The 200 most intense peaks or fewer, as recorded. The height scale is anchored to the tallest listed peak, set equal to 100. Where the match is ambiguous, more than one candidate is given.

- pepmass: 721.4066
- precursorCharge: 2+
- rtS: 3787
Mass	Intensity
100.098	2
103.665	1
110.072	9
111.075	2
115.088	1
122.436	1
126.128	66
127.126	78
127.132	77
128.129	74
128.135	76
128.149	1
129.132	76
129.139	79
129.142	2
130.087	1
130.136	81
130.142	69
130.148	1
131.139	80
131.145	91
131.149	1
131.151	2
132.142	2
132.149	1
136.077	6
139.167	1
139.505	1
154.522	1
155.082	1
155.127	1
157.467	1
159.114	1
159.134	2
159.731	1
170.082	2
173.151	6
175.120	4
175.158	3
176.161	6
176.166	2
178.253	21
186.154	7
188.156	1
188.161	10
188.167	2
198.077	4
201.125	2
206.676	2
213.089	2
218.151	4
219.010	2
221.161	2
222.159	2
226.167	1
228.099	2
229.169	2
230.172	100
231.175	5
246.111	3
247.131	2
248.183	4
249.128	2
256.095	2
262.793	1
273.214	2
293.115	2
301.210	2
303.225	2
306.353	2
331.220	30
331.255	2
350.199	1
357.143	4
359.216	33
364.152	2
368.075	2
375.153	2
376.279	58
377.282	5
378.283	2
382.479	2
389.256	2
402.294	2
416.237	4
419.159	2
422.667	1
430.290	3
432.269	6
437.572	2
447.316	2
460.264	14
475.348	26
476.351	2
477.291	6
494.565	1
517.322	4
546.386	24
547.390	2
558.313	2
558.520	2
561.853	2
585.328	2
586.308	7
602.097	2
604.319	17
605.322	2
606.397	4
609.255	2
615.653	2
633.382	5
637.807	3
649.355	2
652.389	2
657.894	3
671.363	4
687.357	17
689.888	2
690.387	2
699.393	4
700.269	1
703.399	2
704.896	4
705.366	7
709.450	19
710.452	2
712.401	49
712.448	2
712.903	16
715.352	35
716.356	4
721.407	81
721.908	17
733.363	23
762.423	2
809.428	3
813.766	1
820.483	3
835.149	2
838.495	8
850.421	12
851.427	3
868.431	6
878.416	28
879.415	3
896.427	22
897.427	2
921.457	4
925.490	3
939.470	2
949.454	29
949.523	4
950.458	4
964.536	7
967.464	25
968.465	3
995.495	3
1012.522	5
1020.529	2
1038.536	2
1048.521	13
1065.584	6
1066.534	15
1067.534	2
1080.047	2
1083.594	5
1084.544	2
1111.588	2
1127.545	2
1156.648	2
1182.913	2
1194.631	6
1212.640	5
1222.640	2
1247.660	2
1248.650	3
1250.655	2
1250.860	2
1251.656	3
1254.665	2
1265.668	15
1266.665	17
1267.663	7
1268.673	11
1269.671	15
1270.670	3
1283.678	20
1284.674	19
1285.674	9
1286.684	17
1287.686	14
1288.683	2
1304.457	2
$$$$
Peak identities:
376.279 y1
447.316 y2
633.382 y4
762.423 y5
925.490 y6
1012.522 y7
1111.588 y8
331.220 b1
430.290 b2
517.322 b3
809.428 b5
995.495 b7
1066.534 b8
1048.521 b8-H2O
303.225 a1
402.294 a2
1038.536 a8
712.401 prec-H2O^2
721.407 prec^2
136.077 Y immonium
230.172 tag ion
126.128 reporter
127.126 reporter
127.132 reporter
128.129 reporter
128.135 reporter
129.132 reporter
129.139 reporter
129.142 reporter
130.136 reporter
130.142 reporter
130.148 reporter
131.139 reporter
131.145 reporter
131.149 reporter
131.151 reporter
231.175 tag ion+i
377.282 y1+i
378.283 y1+2i
712.903 prec-H2O^2+i
721.908 prec^2+i
1067.534 b8+i
Interpretation: (+229.16)-TVSYEGEAK(+229.16), near certain
Modified residues: a TMT 6/10/11-plex tag on the N-terminus and a TMT 6/10/11-plex tag on K9 | Molecular formula: C58[13C]8H106N12[15N]2O21 | Theoretical neutral mass: 1440.7866 Da | Precursor error: +8.3 ppm | Matched intensity: 61% | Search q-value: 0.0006 | Source protein: Acriflavin resistance protein (Dhaf_3232, B8G1J8) | Residues: 837-845 | Protein's organism: Desulfitobacterium hafniense | Neutral mass: 1440.799 Da | Specificity: one end was not made by the enzyme

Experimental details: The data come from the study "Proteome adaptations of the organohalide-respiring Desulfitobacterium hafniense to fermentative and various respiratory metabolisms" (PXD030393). The sample was sourced from Desulfitobacterium hafniense DCB-2. Sample conditions: strain: DCB-2; material: cells; extract: OFF-Gel peptide fraction; fraction: 02. Protease: trypsin. MS2 spectra: HCD, acquired on Orbitrap Fusion Lumos.